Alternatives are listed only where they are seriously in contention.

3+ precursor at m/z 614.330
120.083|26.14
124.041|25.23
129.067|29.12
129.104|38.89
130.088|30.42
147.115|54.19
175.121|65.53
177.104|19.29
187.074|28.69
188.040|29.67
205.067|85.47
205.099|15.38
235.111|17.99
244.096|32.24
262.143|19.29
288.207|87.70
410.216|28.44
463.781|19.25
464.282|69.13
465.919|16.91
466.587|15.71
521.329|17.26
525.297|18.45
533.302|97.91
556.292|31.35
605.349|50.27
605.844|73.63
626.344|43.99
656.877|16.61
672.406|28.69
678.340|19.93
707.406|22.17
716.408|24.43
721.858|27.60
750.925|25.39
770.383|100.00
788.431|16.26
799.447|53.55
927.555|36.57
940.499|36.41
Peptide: AGDPSTHLIGYRPDTIK
Confidence: fairly high, 90%
Chemical formula: C81H129N23O26
Bond coverage: 6 of 16
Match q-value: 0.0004
Protein: YfhO family protein (KII88_02300, A0AB35FYG7)
Taxon: Leuconostoc gelidum
Matched peaks:
y1	147.115
y11^2	656.877
y12^2	707.406
y13^2	750.925
y14^2	799.447
y14^3	533.302
b2	129.067
b3	244.096
y1-H2O	129.104
y1-NH3	130.088

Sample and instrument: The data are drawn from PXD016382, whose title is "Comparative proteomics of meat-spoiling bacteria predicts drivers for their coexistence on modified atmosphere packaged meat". Sample details: material: bacterial cells; medium: meat simulation medium; time: exponential growth phase. The enzyme used for digestion was trypsin. The peptide ions were fragmented by HCD; the mass spectrometer was Q Exactive HF-X.